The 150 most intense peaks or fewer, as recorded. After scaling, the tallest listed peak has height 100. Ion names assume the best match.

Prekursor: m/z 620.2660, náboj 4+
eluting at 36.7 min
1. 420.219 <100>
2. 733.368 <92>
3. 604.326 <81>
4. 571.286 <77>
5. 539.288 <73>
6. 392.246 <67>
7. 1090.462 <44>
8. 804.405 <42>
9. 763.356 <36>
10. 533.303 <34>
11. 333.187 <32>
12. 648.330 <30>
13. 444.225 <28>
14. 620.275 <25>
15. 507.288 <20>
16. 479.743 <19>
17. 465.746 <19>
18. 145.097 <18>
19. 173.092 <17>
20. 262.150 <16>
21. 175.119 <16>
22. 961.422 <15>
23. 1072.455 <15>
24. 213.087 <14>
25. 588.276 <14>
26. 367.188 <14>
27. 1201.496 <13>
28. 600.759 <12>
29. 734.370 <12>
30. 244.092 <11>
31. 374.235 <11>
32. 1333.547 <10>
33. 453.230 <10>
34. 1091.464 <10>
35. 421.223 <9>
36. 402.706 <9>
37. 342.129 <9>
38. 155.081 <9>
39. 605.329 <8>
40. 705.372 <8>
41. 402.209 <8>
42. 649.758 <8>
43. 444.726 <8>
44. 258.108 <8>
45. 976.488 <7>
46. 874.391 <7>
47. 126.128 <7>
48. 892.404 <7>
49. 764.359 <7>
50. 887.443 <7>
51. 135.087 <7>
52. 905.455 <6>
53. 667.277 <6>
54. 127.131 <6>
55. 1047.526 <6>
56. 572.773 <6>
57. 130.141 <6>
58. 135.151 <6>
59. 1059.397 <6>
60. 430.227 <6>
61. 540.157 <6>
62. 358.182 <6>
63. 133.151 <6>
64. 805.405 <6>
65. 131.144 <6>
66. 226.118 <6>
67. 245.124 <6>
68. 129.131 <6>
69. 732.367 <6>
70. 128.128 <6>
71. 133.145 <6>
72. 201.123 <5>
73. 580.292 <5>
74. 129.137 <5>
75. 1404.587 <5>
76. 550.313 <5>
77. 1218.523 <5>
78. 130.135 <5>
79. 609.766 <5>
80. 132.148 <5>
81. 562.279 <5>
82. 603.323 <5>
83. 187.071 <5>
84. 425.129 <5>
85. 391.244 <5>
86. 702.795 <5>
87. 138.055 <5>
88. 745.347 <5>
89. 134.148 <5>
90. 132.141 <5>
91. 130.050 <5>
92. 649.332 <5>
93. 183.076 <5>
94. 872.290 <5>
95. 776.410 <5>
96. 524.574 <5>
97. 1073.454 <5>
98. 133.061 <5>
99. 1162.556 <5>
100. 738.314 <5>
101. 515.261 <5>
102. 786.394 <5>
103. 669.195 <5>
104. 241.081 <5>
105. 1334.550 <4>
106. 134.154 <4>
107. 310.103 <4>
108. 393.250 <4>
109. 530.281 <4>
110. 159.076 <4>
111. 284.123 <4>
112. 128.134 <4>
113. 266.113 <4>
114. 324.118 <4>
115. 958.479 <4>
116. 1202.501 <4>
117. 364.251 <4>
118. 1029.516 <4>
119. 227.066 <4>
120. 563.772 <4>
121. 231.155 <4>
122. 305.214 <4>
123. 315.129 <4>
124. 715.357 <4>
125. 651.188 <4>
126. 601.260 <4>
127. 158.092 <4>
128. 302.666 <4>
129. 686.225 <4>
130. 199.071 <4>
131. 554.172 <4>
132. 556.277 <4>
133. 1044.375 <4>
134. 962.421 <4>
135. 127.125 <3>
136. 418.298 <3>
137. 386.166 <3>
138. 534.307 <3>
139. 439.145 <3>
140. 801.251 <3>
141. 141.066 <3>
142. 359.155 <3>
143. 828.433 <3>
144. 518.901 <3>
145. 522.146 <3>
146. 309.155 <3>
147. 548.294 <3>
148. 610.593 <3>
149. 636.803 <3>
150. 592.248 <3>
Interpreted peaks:
  175.119 y1
  262.150 y2
  333.187 y3
  420.219 y4
  533.303 y5
  648.330 y6
  763.356 y7
  892.404 y8
  1059.397 y9
  392.246 b1
  604.326 b3
  733.368 b4
  804.405 b5
  905.455 b6
  976.488 b7
  1047.526 b8
  1162.556 b9
  158.092 y1-NH3
  245.124 y2-NH3
  402.209 y4-H2O
  745.347 y7-H2O
  874.391 y8-H2O
  961.422 y9-H3PO4
  1090.462 y10-H3PO4
  1218.523 y11-H3PO4
  609.766 y11-H3PO4++
  1333.547 y12-H3PO4
  667.277 y12-H3PO4++
  1404.587 y13-H3PO4
  702.795 y13-H3PO4++
  738.314 y14-H3PO4++
  715.357 b4-H2O
  786.394 b5-H2O
  887.443 b6-H2O
  958.479 b7-H2O
  1029.516 b8-H2O
  364.251 a1
  705.372 a4
  776.410 a5
  141.066 int SA-H2O
  145.097 int AT-CO
  155.081 int AT-H2O
  159.076 int SA
  173.092 int AT
  187.071 int AD
  201.123 int LS
  213.087 int PD
  244.092 int DQ
  258.108 int QE
  315.129 int ADQ
  324.118 int PDE-H2O
  342.129 int PDE
  359.155 int TAAD
  386.166 int AADQ
  305.214 cleaved tag
  126.128 tag reporter
  127.125 tag reporter
  127.131 tag reporter
  128.128 tag reporter
  128.134 tag reporter
  129.131 tag reporter
  129.137 tag reporter
  130.135 tag reporter
  130.141 tag reporter
  131.144 tag reporter
  132.141 tag reporter
  132.148 tag reporter
  133.145 tag reporter
  133.151 tag reporter
  134.148 tag reporter
  134.154 tag reporter
  135.151 tag reporter
  393.250 b1 isotope
  421.223 y4 isotope
  534.307 y5 isotope
  605.329 b3 isotope
  649.332 y6 isotope
  734.370 b4 isotope
  764.359 y7 isotope
  805.405 b5 isotope
  962.421 y9-H3PO4 isotope
  1091.464 y10-H3PO4 isotope
  1334.550 y12-H3PO4 isotope
Peptide matches:
* [TMTpro]-SPDEATAADQES[Phospho]EDDLSASR, 99%
Mass error: -2.2 ppm; Matched intensity: 64%; Protein match: FERM, ARHGEF and pleckstrin domain-containing protein 1 (FARP1, Q9Y4F1)

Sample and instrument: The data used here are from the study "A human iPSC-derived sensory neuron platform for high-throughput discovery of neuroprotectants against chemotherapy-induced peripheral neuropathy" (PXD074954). The biological material was derived from Homo sapiens. Experimental condition: run type: fraction series; extract: Fe-NTA phosphopeptide enrichment; fraction: 6. Protease used: trypsin. Spectra from Orbitrap Ascend, fragmentation method HCD.